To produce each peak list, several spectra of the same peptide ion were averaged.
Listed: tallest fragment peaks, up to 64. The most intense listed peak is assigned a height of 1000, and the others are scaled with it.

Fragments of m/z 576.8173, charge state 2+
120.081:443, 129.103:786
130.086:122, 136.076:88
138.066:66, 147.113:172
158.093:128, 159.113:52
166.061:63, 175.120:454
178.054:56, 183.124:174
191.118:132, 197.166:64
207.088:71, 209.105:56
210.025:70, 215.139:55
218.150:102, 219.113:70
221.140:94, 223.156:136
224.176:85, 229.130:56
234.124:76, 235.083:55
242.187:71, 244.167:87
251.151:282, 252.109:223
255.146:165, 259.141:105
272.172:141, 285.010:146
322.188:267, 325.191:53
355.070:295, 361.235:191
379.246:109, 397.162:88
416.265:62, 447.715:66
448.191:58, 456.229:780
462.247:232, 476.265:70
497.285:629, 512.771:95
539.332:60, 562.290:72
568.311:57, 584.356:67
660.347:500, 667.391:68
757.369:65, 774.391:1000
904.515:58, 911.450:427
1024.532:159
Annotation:
  175.120 y1+
  272.172 y2+
  497.285 y4+
  660.347 y5+
  774.391 y6+
  911.450 y7+
  456.229 y7++
  1024.532 y8+
  512.771 y8++
  242.187 b2+
  379.246 b3+
  158.093 y1-NH3+
  255.146 y2-NH3+
  757.369 y6-NH3+
  447.715 y7-NH3++
  224.176 b2-H2O+
  361.235 b3-H2O+
  476.265 b4-NH3+
  568.311 precursor-NH3++
  223.156 internal-LH-CO
  251.151 internal-LH
  252.109 internal-HN
  136.076 Imm-Y
First choice: KLHNYPQPR
Posterior probability: 0.99
Formula: C52H81N17O13 | Theoretical neutral mass: 1151.6200 Da | Cleavages seen: 7 of 8 | From protein: Acyl-coenzyme A dehydrogenase (fadE, Q47146) | Protein's organism: Escherichia coli

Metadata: Taxon: Escherichia coli. Fragmentation was carried out by HCD.